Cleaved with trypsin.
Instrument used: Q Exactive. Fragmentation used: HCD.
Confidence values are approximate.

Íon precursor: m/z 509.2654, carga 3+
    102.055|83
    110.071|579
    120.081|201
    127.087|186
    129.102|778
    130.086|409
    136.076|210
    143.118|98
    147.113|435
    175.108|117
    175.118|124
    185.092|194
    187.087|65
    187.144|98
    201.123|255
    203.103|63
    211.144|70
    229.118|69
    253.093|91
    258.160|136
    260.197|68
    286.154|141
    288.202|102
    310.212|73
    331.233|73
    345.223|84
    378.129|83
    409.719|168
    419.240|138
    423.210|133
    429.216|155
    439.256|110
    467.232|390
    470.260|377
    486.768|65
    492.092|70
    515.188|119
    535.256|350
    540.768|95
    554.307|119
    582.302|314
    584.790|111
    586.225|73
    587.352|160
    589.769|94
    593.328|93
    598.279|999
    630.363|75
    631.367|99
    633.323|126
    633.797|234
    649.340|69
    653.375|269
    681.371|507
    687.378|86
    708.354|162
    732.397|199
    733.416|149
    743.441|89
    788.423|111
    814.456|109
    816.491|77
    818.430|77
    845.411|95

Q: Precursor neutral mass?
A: M = (m/z − 1.00728) × 3 = 1524.774 Da.

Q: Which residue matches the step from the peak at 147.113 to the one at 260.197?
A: Observed 113.084, residue mass 113.084, matched to leucine or isoleucine (L/I).

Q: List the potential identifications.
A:
1. RVYYVHDFDALK, probability 0.99

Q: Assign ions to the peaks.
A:
b9 2+: 598.279
y1-H2O: 129.102
imm H: 110.071
b5: 681.371
y1: 147.113
y1-NH3: 130.086
b7 2+: 467.232
b4: 582.302
a5: 653.375
b10 2+: 633.797
imm Y: 136.076
b2-NH3 2+: 120.081
b6 2+: 409.719
y6: 708.354
b3: 419.240
y7 2+: 423.210
internal HDFD: 515.188
a4: 554.307
b8 2+: 540.768
y7: 845.411
b9-NH3 2+: 589.769
y5: 593.328
internal HD: 253.093
internal DFD: 378.129
b6: 818.430
y3: 331.233
y2: 260.197